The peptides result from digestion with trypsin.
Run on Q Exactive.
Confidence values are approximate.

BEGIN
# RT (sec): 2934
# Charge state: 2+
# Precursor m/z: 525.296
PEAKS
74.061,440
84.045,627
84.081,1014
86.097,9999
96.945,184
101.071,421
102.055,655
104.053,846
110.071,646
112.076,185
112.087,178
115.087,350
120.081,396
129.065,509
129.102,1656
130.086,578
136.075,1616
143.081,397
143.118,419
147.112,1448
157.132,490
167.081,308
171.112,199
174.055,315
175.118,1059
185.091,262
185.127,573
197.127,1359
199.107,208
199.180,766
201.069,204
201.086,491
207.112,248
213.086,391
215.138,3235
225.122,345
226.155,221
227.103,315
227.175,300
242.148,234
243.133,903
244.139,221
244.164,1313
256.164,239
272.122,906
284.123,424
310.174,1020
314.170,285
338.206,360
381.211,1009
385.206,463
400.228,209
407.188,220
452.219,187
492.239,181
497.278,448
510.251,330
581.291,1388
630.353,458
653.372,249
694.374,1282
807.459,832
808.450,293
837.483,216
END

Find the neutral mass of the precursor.
It is 1048.577 Da, since (m/z − 1.00728) × 2 gives that value.

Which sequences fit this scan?
EIILAEAYK, 0.99

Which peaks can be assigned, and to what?
147.11 [y1] | 310.17 [y2] | 381.21 [y3] | 510.25 [y4] | 581.29 [y5] | 694.37 [y6] | 807.46 [y7] | 243.13 [b2] | 129.10 [y1-H2O] | 130.09 [y1-NH3] | 492.24 [y4-H2O] | 225.12 [b2-H2O] | 338.21 [b3-H2O] | 102.06 [a1] | 215.14 [a2] | 157.13 [int LA-CO] | 185.13 [int LA] | 199.18 [int II-CO] | 201.09 [int AE] | 227.18 [int II] | 272.12 [int AEA] | 314.17 [int LAE] | 385.21 [int LAEA] | 84.05 [imm. E-H2O] | 84.08 [imm. K-NH3] | 86.10 [imm. L/I] | 136.08 [imm. Y]